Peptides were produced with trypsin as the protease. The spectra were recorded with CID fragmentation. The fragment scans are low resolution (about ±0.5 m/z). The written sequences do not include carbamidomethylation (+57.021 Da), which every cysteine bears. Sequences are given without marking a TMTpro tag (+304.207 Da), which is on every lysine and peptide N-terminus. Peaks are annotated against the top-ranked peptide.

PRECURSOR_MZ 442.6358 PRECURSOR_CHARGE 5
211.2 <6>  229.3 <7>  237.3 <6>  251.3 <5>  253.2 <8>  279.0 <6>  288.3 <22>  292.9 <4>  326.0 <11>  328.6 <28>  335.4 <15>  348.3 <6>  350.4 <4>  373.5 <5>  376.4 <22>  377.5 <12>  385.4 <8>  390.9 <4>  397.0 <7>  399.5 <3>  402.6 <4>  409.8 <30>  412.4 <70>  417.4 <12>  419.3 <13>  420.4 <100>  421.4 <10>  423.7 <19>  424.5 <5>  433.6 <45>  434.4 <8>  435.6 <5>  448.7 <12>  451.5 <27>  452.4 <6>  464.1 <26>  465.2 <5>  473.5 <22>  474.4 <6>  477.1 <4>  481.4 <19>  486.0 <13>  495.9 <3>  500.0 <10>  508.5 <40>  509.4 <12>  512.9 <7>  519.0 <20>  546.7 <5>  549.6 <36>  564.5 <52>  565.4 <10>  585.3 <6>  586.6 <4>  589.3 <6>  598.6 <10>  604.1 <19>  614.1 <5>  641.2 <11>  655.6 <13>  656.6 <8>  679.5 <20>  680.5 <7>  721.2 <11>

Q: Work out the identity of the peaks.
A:
288.3	y2 +IR
417.4	y3 +E
564.5	y4 +F
679.5	y5 +D
604.1	y9++
721.2	y11++ +PH
481.4	y11+++
519.0	y12+++ +L
420.4	b1 +D
641.2	b8++
549.6	b11+++ +HID
421.4	b1 isotope
565.4	y4 isotope
680.5	y5 isotope

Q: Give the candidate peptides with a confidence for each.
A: DVHLPHNYHIDFEIR [99%]